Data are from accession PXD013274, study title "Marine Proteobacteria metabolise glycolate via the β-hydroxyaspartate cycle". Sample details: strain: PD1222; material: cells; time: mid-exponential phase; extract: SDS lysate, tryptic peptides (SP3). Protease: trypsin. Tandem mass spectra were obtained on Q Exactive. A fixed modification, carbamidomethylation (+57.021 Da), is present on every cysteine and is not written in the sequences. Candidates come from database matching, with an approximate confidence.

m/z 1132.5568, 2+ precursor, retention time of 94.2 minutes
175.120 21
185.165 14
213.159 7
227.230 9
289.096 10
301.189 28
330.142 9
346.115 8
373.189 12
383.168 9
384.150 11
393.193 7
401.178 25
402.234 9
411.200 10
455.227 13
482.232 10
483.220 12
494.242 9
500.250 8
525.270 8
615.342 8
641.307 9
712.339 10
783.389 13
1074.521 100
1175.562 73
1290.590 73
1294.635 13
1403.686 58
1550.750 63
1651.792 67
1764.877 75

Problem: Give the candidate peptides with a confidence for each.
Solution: ASNGAVLTFLDTPGHAAFTSMR 99%

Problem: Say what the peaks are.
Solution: 175.120 -> y1+ | 393.193 -> y3+ | 494.242 -> y4+ | 641.307 -> y5+ | 712.339 -> y6+ | 783.389 -> y7+ | 1074.521 -> y10+ | 1175.562 -> y11+ | 1290.590 -> y12+ | 1403.686 -> y13+ | 1550.750 -> y14+ | 1651.792 -> y15+ | 1764.877 -> y16+ | 330.142 -> b4+ | 401.178 -> b5+ | 500.250 -> b6+ | 383.168 -> b5-H2O+ | 384.150 -> b5-NH3+ | 482.232 -> b6-H2O+ | 483.220 -> b6-NH3+ | 185.165 -> int VL-CO | 213.159 -> int VL

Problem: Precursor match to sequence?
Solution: m/z (calc) = 1132.5601; error = -2.9 ppm.